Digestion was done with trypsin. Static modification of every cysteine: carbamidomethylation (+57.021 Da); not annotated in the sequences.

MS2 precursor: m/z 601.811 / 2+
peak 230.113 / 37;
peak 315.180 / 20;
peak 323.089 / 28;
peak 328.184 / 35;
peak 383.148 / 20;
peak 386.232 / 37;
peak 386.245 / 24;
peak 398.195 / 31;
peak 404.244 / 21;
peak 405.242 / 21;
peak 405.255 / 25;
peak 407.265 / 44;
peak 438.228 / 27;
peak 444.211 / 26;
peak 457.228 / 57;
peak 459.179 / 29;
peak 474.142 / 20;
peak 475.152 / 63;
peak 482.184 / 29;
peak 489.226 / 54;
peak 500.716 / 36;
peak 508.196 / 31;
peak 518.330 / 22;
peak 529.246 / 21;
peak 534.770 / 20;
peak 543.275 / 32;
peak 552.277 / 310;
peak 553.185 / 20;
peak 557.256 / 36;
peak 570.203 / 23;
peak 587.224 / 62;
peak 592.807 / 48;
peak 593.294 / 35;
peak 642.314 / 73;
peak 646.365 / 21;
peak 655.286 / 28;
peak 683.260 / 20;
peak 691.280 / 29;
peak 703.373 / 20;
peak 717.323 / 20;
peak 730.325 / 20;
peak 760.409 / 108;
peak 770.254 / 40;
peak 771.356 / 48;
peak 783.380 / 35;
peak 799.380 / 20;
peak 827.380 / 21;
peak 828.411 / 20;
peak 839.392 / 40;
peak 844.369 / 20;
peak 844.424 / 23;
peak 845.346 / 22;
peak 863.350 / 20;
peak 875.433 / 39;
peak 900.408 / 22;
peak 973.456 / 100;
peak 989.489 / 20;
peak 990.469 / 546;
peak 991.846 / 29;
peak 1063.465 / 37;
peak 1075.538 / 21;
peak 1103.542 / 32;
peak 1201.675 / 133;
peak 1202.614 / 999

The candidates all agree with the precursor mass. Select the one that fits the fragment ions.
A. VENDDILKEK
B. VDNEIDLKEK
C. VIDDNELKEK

Final answer: C, VIDDNELKEK. Matched b and y ions by option: 4 for A, 4 for B and 11 for C.

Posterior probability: 99%
Marked peaks:
315.180 → y5-NH3++
328.184 → b3+
386.245 → y3-H2O+
404.244 → y3+
438.228 → y7++
474.142 → int DDNE
543.275 → y9-H2O++
552.277 → y9++
557.256 → b5+
592.807 → p-H2O++
593.294 → p-NH3++
646.365 → y5+
760.409 → y6+
799.380 → b7+
875.433 → y7+
973.456 → y8-NH3+
990.469 → y8+
1103.542 → y9+
1202.614 → p+